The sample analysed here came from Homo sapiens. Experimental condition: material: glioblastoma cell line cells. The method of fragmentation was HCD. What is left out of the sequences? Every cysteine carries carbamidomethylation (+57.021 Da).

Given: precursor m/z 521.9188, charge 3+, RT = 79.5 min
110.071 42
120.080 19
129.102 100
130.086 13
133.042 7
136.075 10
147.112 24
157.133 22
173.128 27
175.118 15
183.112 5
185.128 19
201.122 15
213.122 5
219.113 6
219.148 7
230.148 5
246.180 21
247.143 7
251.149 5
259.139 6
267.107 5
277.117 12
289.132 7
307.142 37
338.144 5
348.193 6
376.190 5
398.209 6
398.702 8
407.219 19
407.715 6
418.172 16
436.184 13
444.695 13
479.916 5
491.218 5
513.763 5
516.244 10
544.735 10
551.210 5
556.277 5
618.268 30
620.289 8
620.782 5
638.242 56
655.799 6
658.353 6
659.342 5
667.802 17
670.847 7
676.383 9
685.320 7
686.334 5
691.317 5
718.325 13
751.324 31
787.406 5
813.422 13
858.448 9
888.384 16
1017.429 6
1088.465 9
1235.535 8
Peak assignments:
- 147.112: y1
- 307.142: y2
- 436.184: y3
- 551.210: y4
- 638.242: y5
- 751.324: y6
- 888.384: y7
- 444.695: y7++
- 1017.429: y8
- 1088.465: y9
- 544.735: y9++
- 1235.535: y10
- 618.268: y10++
- 667.802: y11++
- 718.325: y12++
- 230.148: b2
- 813.422: b7
- 407.219: b7++
- 129.102: y1-H2O
- 130.086: y1-NH3
- 289.132: y2-H2O
- 418.172: y3-H2O
- 267.107: y4-H2O++
- 213.122: b2-NH3
- 658.353: b6-H2O
- 659.342: b6-NH3
- 398.209: b7-H2O++
- 398.702: b7-NH3++
- 556.277: b10-NH3++
- 516.244: parent-NH3+++
- 173.128: internal TV-CO
- 183.112: internal TV-H2O
- 201.122: internal TV
- 219.113: internal FA
- 219.148: internal VF-CO
- 247.143: internal VF
- 251.149: internal HI
- 338.144: internal AEH
- 348.193: internal TVF
- 110.071: imm H
- 120.080: imm F
- 133.042: imm C(cam)
Possible sequences:
  KTVFAEHISDECK, probability 99%
Mods: only the fixed ones
Chemical formula: C67H106N18O23S
Precursor error: -3.4 ppm
Share of listed intensity explained: 77%
Protein match: Large ribosomal subunit protein uL3 (RPL3, P39023)
Residues: 103-115
Protein's organism: Homo sapiens